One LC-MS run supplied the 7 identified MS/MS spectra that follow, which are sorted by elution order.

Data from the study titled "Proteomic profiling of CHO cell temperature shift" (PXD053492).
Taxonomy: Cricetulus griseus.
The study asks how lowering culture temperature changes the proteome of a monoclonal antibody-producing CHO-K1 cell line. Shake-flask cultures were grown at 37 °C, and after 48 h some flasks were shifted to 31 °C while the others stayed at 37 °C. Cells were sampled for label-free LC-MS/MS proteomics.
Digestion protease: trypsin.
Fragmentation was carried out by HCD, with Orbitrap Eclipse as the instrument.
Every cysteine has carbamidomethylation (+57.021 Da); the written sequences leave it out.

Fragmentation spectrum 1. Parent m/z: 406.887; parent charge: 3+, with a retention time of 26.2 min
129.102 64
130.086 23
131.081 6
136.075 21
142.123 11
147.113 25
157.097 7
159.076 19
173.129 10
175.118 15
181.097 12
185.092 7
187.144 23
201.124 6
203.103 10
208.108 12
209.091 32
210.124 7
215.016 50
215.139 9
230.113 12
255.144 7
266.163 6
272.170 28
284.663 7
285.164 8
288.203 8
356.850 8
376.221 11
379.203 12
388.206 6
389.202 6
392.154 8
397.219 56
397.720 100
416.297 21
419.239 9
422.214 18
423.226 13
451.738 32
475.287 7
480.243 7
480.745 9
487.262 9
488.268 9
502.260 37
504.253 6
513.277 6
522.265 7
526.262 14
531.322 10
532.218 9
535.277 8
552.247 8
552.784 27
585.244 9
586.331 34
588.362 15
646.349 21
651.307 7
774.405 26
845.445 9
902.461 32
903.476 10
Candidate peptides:
  ITTGAQDDLRK via the M+1 peak	90%
Bond coverage: 9 of 10
Measured neutral mass: 1217.639 Da (M+1 peak)
Marked peaks:
129.102  y(1)-H2O
130.086  y(1)-NH3
147.113  y(1)
187.144  a(2)
215.139  b(2)
230.113  internal-TGA
266.163  y(4)²⁺
416.297  y(3)
423.226  y(7)²⁺
451.738  y(8)²⁺
502.260  y(9)²⁺
531.322  y(4)
552.784  y(10)²⁺
646.349  y(5)
774.405  y(6)
845.445  y(7)
902.461  y(8)

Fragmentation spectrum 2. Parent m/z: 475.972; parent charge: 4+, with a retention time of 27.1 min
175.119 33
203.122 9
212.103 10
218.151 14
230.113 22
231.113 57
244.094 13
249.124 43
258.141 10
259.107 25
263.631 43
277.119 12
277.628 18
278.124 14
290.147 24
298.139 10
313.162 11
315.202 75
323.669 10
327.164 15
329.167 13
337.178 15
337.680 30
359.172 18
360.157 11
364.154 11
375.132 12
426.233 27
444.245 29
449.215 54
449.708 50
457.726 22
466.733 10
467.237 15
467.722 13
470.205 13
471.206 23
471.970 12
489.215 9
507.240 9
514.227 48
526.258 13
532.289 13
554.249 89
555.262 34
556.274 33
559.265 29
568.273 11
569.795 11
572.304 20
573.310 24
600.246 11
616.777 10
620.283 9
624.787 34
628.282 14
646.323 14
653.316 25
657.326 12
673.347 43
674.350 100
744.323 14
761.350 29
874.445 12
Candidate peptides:
  MREHVMNEIDNNKDR	99%
Bond coverage: 10 of 14
Measured neutral mass: 1899.859 Da
Marked peaks:
175.119  y(1)
277.628  b(4)²⁺
290.147  y(2)
323.669  y(5)²⁺
327.164  b(5)²⁺
375.132  internal-MNE
449.708  b(7)²⁺
514.227  b(8)²⁺
526.258  a(4)
532.289  y(4)
554.249  b(4)
559.265  y(9)²⁺
624.787  y(10)²⁺
628.282  b(10)²⁺
646.323  y(5)
653.316  b(5)
744.323  y(6)-NH3
761.350  y(6)
874.445  y(7)

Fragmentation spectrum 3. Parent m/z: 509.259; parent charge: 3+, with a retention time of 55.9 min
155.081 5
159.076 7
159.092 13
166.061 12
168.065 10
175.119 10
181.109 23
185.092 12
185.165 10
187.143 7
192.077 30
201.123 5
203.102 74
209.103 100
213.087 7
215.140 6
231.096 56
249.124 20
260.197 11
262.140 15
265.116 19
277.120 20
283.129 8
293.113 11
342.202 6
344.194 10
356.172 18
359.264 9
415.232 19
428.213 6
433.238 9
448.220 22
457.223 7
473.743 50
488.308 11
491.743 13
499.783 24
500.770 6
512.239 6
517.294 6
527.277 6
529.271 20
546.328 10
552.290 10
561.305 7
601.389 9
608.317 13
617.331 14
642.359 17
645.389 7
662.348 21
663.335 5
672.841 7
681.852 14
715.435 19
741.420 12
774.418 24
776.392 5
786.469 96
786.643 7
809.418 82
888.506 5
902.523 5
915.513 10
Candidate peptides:
  YEEAMKEVLSAQK	90%
Bond coverage: 7 of 12
Measured neutral mass: 1524.755 Da
Marked peaks:
265.116  a(2)
293.113  b(2)
415.232  y(4)-H2O
433.238  y(4)
517.294  y(9)²⁺
546.328  y(5)
608.317  y(11)-H2O²⁺
617.331  y(11)²⁺
645.389  y(6)
672.841  y(12)-H2O²⁺
681.852  y(12)²⁺
902.523  y(8)

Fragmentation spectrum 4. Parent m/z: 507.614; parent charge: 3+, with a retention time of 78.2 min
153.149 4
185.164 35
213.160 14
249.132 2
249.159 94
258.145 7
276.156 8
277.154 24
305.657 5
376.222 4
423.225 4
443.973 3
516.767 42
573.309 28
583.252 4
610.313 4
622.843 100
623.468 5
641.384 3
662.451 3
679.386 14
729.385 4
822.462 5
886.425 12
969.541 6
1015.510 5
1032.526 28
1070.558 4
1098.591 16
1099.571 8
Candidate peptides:
  YIVLPRPVCFEK	99%
Bond coverage: 7 of 11
Measured neutral mass: 1519.820 Da
Marked peaks:
185.164  internal-IV-CO
213.160  internal-IV
249.159  a(2)
258.145  y(2)-H2O
276.156  y(2)
277.154  b(2)
376.222  b(3)
423.225  y(3)
516.767  y(8)²⁺
573.309  y(9)²⁺
583.252  y(4)
610.313  internal-PRPVC
622.843  y(10)²⁺
679.386  y(11)²⁺
1015.510  y(8)-NH3
1032.526  y(8)

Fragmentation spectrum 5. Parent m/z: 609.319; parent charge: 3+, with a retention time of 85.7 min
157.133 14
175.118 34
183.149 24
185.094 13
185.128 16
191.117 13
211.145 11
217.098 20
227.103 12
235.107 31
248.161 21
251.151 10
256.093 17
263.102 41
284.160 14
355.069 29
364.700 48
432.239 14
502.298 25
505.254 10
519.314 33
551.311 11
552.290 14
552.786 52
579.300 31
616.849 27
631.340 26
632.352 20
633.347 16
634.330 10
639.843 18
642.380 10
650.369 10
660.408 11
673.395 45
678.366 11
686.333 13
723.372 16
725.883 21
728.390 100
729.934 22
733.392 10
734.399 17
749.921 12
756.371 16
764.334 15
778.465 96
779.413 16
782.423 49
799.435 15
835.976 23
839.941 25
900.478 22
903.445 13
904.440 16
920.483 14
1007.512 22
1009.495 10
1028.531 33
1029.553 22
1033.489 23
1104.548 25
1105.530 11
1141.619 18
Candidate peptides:
  FDIATHLQTAPELVDR	99%
Bond coverage: 12 of 15
Measured neutral mass: 1824.935 Da
Marked peaks:
175.118  y(1)
235.107  a(2)
263.102  b(2)
364.700  y(6)²⁺
502.298  y(4)
505.254  b(9)-H2O²⁺
631.340  y(5)
639.843  y(11)²⁺
725.883  y(13)²⁺
728.390  y(6)
782.423  y(14)²⁺
799.435  y(7)
839.941  y(15)²⁺
900.478  y(8)
1028.531  y(9)
1141.619  y(10)

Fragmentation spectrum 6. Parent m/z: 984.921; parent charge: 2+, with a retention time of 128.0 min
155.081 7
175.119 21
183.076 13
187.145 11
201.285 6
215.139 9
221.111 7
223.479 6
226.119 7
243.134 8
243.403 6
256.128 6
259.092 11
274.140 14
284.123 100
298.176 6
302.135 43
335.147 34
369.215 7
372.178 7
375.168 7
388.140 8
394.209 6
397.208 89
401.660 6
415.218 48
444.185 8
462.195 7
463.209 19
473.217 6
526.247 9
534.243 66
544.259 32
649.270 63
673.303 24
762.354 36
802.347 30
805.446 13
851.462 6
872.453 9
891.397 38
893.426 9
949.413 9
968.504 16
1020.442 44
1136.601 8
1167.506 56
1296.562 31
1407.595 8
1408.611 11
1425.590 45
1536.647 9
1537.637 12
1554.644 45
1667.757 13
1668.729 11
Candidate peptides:
  (ac)-SATIEEEFEELDAQCR	99%
Bond coverage: 13 of 15
Measured neutral mass: 1967.827 Da
Marked peaks:
175.119  y(1)
183.076  b(2)-H2O
187.145  internal-TI-CO
215.139  internal-TI
243.134  internal-IE
259.092  internal-EE
274.140  a(3)
284.123  b(3)-H2O
302.135  b(3)
335.147  y(2)
372.178  internal-IEE
397.208  b(4)-H2O
415.218  b(4)
463.209  y(3)
526.247  b(5)-H2O
534.243  y(4)
544.259  b(5)
649.270  y(5)
673.303  b(6)
762.354  y(6)
802.347  b(7)
891.397  y(7)
949.413  b(8)
1020.442  y(8)
1167.506  y(9)
1296.562  y(10)
1407.595  y(11)-H2O
1425.590  y(11)
1554.644  y(12)

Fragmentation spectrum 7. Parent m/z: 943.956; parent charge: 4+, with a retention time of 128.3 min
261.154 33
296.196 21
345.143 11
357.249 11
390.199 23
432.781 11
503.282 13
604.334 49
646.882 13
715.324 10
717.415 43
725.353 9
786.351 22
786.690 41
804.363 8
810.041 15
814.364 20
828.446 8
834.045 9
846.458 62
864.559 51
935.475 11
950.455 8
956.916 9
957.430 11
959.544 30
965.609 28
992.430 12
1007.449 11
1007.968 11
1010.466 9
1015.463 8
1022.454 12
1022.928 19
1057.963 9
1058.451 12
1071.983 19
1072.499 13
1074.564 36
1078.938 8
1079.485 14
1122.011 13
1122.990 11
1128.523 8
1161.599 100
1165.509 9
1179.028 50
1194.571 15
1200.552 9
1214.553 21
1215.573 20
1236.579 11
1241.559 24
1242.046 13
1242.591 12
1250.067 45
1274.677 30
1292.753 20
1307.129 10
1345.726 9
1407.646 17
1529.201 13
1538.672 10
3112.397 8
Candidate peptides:
  LSIMTSENHLNNSDKDVDEVDAALSDLEITLEGGK	90%
Bond coverage: 14 of 34
Measured neutral mass: 3771.795 Da
Marked peaks:
261.154  y(3)
296.196  b(3)-H2O
390.199  y(4)
503.282  y(5)
604.334  y(6)
717.415  y(7)
786.351  b(21)³⁺
786.690  b(21)³⁺ iso1
810.041  b(22)³⁺
828.446  y(8)-H2O
846.458  y(8)
959.544  y(9)
1007.449  b(18)²⁺
1071.983  b(19)²⁺
1074.564  y(10)
1128.523  b(31)³⁺
1161.599  y(11)
1179.028  b(21)²⁺
1214.553  b(22)²⁺
1241.559  b(23)-NH3²⁺
1250.067  b(23)²⁺
1274.677  y(12)
1345.726  y(13)
1407.646  b(26)²⁺
1538.672  b(14)-H2O